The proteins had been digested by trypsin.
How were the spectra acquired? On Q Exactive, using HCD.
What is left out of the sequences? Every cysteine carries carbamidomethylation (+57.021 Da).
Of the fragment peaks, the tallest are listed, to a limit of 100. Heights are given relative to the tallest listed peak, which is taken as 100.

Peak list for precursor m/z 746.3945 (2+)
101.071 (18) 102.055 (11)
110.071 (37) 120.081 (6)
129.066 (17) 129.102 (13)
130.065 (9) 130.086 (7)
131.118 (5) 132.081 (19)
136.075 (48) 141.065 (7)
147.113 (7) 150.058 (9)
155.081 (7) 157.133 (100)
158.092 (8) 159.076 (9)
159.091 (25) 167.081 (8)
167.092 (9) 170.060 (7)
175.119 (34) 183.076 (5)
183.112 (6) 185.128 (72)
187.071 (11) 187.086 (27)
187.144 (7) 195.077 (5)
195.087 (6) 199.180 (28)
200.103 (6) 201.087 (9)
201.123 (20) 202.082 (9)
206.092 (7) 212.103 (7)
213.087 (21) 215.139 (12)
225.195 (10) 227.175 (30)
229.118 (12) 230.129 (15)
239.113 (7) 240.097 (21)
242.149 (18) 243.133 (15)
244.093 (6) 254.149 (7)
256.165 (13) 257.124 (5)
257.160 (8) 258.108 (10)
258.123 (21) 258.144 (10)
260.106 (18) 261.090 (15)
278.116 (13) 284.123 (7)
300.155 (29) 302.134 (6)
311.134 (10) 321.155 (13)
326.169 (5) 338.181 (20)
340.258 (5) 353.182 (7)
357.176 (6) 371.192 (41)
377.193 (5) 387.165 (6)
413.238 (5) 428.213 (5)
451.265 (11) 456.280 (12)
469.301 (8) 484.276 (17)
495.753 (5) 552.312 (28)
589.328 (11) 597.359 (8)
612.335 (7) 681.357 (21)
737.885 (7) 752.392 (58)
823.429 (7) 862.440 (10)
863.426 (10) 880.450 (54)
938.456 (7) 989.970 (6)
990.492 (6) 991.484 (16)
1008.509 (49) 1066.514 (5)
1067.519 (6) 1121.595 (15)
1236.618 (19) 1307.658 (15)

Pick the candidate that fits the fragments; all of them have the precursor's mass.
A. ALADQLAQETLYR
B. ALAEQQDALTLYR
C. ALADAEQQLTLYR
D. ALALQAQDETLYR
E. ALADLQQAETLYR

E; ALADLQQAETLYR.

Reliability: 99%
Fragment annotation: 101.071 = imm(Q); 102.055 = imm(E); 136.075 = imm(Y); 157.133 = a_2; 158.092 = y_1-NH3; 159.076 = int(AD-CO); 175.119 = y_1; 183.076 = int(AE-H2O); 185.128 = b_2; 187.071 = int(AD); 187.144 = int(TL-CO); 200.103 = int(QA); 201.087 = int(AE); 201.123 = int(DL-CO); 215.139 = int(TL); 229.118 = int(DL); 242.149 = int(LQ); 256.165 = b_3; 257.124 = int(QQ); 284.123 = int(AET-H2O); 300.155 = int(LAD); 302.134 = int(AET); 321.155 = y_2-NH3; 338.181 = y_2; 353.182 = b_4-H2O; 357.176 = int(DLQ); 371.192 = b_4; 413.238 = int(LADL); 428.213 = int(ADLQ); 451.265 = y_3; 456.280 = a_5; 484.276 = b_5; 495.753 = y_8-H2O²⁺; 552.312 = y_4; 612.335 = b_6; 681.357 = y_5; 737.885 = prec-NH3²⁺; 752.392 = y_6; 862.440 = y_7-H2O; 863.426 = y_7-NH3; 880.450 = y_7; 990.492 = y_8-H2O; 991.484 = y_8-NH3; 1008.509 = y_8; 1121.595 = y_9; 1236.618 = y_10; 1307.658 = y_11